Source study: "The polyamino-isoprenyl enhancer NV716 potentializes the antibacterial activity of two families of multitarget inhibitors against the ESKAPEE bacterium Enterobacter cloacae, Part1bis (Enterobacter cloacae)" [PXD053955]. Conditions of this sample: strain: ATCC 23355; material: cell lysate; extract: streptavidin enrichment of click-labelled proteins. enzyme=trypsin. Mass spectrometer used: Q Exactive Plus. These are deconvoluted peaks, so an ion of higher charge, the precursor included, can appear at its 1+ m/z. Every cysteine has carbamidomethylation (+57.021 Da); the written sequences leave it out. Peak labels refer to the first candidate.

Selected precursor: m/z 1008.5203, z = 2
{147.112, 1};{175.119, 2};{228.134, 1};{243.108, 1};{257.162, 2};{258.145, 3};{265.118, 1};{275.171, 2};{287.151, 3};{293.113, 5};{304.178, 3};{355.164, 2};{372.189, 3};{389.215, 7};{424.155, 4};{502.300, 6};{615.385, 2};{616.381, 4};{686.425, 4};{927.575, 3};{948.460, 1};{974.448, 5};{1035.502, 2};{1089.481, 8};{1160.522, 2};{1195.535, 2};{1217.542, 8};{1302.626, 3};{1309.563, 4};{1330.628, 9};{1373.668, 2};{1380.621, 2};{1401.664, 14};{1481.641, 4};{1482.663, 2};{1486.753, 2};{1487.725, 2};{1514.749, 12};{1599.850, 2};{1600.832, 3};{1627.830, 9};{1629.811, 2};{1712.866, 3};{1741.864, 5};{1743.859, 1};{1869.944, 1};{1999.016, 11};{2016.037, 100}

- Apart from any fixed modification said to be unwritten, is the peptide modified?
  No modifications to list.

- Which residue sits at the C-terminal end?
  Lysine [K].

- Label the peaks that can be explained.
  147.11 -> y1, 228.13 -> int LN, 243.11 -> int NQ, 257.16 -> y2-H2O, 258.15 -> y2-NH3, 275.17 -> y2, 287.15 -> b2-NH3, 304.18 -> b2, 372.19 -> y3-NH3, 389.22 -> y3, 502.30 -> y4, 615.39 -> y5, 686.43 -> y6, 927.58 -> y9, 974.45 -> b8, 1089.48 -> b9, 1160.52 -> b10, 1217.54 -> b11, 1302.63 -> a12, 1330.63 -> b12, 1373.67 -> a13, 1401.66 -> b13, 1486.75 -> a14, 1514.75 -> b14, 1627.83 -> b15, 1712.87 -> y16, 1741.86 -> b16, 1869.94 -> b17, 2016.04 -> precursor

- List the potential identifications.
  FRPQAQMDDAGIALLNQK
Confidence: very strong
Lower-ranked matches: none